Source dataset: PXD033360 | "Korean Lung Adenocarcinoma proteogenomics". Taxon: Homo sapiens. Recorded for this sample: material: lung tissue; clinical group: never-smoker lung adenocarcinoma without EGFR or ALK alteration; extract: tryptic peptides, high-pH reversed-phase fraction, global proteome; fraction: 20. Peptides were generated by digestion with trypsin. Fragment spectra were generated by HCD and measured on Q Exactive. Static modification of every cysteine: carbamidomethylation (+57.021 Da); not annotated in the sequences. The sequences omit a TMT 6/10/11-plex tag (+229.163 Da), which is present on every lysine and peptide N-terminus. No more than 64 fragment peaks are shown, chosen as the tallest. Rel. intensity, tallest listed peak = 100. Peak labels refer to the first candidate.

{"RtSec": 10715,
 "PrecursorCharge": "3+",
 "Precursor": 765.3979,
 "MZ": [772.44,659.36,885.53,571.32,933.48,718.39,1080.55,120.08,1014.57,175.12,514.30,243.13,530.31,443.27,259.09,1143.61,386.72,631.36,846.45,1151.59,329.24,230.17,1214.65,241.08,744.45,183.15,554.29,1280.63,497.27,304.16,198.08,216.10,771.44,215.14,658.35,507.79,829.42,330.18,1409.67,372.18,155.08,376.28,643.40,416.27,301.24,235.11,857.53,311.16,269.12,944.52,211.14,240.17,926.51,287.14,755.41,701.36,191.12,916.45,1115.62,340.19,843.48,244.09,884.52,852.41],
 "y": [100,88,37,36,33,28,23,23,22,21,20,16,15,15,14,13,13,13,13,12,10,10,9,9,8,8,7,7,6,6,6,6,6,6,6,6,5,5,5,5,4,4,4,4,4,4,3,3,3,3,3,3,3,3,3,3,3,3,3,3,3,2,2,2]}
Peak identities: y1 +R 175.12, y2 +E 304.16, y4 +PI 514.30, y5 +G 571.32, y6 +F 718.39, y7 +Q 846.45, y8 +S 933.48, y9 +F 1080.55, y10 +A 1151.59, y11 +E 1280.63, y12 +E 1409.67, b1 +V 329.24, b2 +S 416.27, b3 +N 530.31, b4 +E 659.36, b5 +L 772.44, b6 +L 885.53, b7 +E 1014.57, b8 +E 1143.61, b9 +A 1214.65, y2-NH3 287.14, y4-NH3 497.27, y5-NH3 554.29, y6-NH3 701.36, y7-NH3 829.42, y8-NH3 916.45, b5-NH3 755.41, a1 301.24, a4 631.36, a5 744.45, a6 857.53, a8 1115.62, int GP 155.08, int PI-CO 183.15, int PI 211.14, int EL-CO 215.14, int SQ 216.10, int FS 235.11, int EE-H2O 241.08, int EL 243.13, int NE 244.09, int EE 259.09, int PIE 340.19, int LEE 372.18, immonium F 120.08, cleaved tag 230.17
Assignment: VSNELLEEAFSQFGPIER
Probability correct: 0.99
Elemental formula: C100[13C]4H161N24[15N]O33
Monoisotopic mass: 2293.1793 Da
Mass error: -3.2 ppm
Backbone bonds with an ion: 16 of 17
Taxon: Homo sapiens
Neutral mass: 2293.172 Da
Specificity: one end was not made by the enzyme
Residues whose order the peaks leave open: P15-I16